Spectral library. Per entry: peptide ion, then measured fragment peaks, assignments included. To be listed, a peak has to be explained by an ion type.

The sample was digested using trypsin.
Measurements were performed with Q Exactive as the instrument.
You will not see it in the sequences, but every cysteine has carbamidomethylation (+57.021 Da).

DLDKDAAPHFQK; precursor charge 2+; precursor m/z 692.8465
<peaks>
129.102 | 100 <y1-H2O>
656.354 | 83 <y5>
201.124 | 59 <a2>
913.438 | 51 <y8>
809.350 | 38 <b8-NH3>
422.237 | 38 <y3>
798.414 | 36 <y7>
482.226 | 32 <b9++>
521.276 | 19 <y9++>
244.127 | 19 <int(DK)>
258.142 | 18 <y2-NH3>
110.071 | 17 <immonium H>
587.266 | 16 <b5>
235.118 | 14 <int(PH)>
559.296 | 13 <y4>
275.170 | 13 <y2>
229.117 | 13 <b2>
578.786 | 12 <y10++>
120.080 | 11 <immonium F>
1110.511 | 10 <b10>
147.112 | 10 <y1>
</peaks>
Assignment confidence: very strong, 99%